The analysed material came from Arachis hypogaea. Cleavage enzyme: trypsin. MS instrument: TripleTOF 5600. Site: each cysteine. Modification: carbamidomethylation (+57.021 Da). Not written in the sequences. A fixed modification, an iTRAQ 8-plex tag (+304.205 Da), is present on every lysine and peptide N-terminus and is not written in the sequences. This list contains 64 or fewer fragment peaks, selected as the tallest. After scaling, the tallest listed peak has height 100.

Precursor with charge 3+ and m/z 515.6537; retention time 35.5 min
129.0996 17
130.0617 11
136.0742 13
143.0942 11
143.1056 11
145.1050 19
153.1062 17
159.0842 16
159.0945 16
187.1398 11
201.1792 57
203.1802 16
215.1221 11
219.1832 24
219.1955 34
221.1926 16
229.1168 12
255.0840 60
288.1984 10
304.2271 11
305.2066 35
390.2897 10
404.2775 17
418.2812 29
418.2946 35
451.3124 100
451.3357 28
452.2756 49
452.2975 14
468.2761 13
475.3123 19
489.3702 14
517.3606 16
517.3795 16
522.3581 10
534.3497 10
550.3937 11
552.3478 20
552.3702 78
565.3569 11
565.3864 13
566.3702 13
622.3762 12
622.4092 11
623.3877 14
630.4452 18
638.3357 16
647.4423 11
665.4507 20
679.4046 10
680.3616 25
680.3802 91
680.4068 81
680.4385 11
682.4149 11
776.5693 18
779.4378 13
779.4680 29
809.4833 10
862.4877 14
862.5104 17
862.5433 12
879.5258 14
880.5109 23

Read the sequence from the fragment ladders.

The precursor at m/z 515.6537 with charge 3+ has a neutral mass of 1543.939 Da.

y series, read from the C-terminus, beginning at water plus a proton (19.018):
y1 451.3124: +432.2946 = K(+304.21)
y2 552.3702: +101.0578 = T
y3 665.4507: +113.0805 = L/I
The gap from the last y ion to the whole peptide (MH+) is 879.50, which corresponds to a gap that this step does not resolve

Series: b; read from: N-terminus; start: a proton (1.007):
b1 452.2756: +451.2683 = F with the terminal +304.21
b2 565.3569: +113.0813 = L/I
b3 680.3802: +115.0233 = D
b4 779.4680: +99.0878 = V
b5 880.5109: +101.0429 = T
MH+ minus water minus the last b ion: 646.43 = a gap that this step does not resolve

For the matched peptide, FLDVTLTK, the calculated mass is 1543.944 Da. The ladders do not distinguish L from I.

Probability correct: 99%
Fragment matches:
- y1, 451.3124
- b1, 452.2756
- y2-H2O, 534.3497
- y2, 552.3702
- b2, 565.3569
- y3-H2O, 647.4423
- y3, 665.4507
- b3, 680.3802
- b4, 779.4680
- b5-H2O, 862.4877
- b5, 880.5109